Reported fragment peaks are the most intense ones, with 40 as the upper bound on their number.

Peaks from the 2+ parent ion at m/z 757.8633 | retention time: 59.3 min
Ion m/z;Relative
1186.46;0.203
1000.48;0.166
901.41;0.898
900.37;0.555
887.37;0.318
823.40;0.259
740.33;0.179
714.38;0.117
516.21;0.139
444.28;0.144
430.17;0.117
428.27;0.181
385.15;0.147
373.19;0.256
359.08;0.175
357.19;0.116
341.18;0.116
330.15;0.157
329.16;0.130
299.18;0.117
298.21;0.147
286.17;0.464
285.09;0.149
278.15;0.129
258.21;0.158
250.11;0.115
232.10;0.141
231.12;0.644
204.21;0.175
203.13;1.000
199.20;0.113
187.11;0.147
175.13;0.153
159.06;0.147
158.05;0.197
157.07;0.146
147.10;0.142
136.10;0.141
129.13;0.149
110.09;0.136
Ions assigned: y1 +K 147.10; y7 900.37; b2 +MV 231.12; b3 +V 330.15; b5 +GE 516.21; y1-H2O 129.13; a2 203.13; a4 359.08; imm(Y) 136.10
Proposed peptide: MVVGEVPTNDYYK (high)
PTMs: none
Elemental formula: C68H103N15O22S
Share of listed intensity explained: 34%
Cleavages seen: 5 of 12
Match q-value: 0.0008
Protein match: Putative virion structural protein 25 (SPN3US_0258, G5DF01)
Location: 489-501
Measured neutral mass: 1513.712 Da
Order not fixed by the main ion series: M1-V2, G4-E5, P7-Y12

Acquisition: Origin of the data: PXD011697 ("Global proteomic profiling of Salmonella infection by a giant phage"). The sample under study is from Salmonella phage SPN3US. Experimental condition: material: cells; medium: M9CA medium with glucose. Peptides were generated by digestion with trypsin. The instrument was Orbitrap Fusion Lumos. Fragment m/z values are accurate only to about 0.5.